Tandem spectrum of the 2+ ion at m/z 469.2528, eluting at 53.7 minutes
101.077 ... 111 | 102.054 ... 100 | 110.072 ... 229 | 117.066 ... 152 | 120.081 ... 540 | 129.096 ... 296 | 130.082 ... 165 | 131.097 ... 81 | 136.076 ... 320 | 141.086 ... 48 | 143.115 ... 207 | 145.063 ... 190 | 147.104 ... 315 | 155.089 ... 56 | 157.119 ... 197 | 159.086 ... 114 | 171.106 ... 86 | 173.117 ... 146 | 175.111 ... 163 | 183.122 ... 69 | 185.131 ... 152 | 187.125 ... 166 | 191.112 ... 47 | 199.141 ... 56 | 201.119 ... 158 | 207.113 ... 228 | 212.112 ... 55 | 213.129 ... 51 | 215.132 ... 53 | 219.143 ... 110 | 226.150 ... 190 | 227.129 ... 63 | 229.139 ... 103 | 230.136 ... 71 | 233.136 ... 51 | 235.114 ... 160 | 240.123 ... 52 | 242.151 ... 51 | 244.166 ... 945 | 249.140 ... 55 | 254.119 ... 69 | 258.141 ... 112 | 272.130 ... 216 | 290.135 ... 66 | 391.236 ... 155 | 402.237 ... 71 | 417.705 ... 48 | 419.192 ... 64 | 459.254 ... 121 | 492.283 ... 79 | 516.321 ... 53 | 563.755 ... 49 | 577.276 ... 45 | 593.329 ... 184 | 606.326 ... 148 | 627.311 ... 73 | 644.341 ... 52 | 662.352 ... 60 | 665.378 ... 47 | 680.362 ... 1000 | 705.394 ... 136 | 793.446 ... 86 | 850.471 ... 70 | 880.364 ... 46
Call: SGISTTFPK (99%)
PTMs: none | Chemical formula: C42H68N10O14 | Theoretical neutral mass: 936.4916 Da | Precursor error: -0.6 ppm | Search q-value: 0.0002 | From protein: Transmembrane protease serine 11D (TMPRSS11D, O60235) | Protein positions: 242-250 | Observed mass: 936.491 Da | Peptide ends: one end was not made by the enzyme
Annotation:
a_2	117.066
immonium F	120.081
b_2	145.063
y_2	244.166
internal-STT	290.135
y_3	391.236
y_4	492.283
y_5	593.329
y_6-H2O	662.352
y_6	680.362
y_7	793.446
y_8	850.471

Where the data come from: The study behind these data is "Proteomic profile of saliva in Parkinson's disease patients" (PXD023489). The sample under study is from Homo sapiens. Saliva in urea buffer, reduced with TCEP, alkylated with IAA, SP3 bead cleanup, trypsin/Lys-C digestion; nanoAcquity BEH C18 nanoLC (160 min gradient) coupled to Q Exactive, data-dependent top-12, label-free. Conditions of this sample: material: saliva. The digesting enzyme was trypsin. The mass spectrometer was Q Exactive.